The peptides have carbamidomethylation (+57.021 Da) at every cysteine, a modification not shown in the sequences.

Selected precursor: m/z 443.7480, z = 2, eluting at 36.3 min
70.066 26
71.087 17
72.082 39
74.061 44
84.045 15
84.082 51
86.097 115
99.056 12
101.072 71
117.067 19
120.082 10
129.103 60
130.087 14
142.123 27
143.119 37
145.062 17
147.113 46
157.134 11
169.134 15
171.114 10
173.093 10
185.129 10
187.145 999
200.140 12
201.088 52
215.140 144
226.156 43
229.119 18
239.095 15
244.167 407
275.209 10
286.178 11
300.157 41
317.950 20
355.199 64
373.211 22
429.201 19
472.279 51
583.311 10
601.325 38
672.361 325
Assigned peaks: a2 187.145, y2 244.167, y6 672.361, b2 215.140, L/I immonium 86.097, y3-H2O 355.199, y1-H2O 129.103, internal AE 201.088, y4 472.279, K-NH3 immonium 84.082, y1 147.113, a1 74.061, y2-H2O 226.156, internal AEV 300.157, V immonium 72.082, y5 601.325, P immonium 70.066, y3 373.211, internal AEVE 429.201, internal EV 229.119, E-H2O immonium 84.045, y1-NH3 130.087, internal IA-CO 157.134, b3 286.178, y5-H2O 583.311, internal IA 185.129, internal AE-CO 173.093
Peptide candidates:
1. TIAEVEPK | 0.99
Mods: none; Theoretical neutral mass: 885.4807 Da; Precursor error: +0.8 ppm; Share of listed intensity explained: 90%; Bonds covered: 6 of 7; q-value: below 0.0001; Stretches of unproven order: T1-I2

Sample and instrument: Proteins were proteolysed with trypsin. Instrument used: Q Exactive.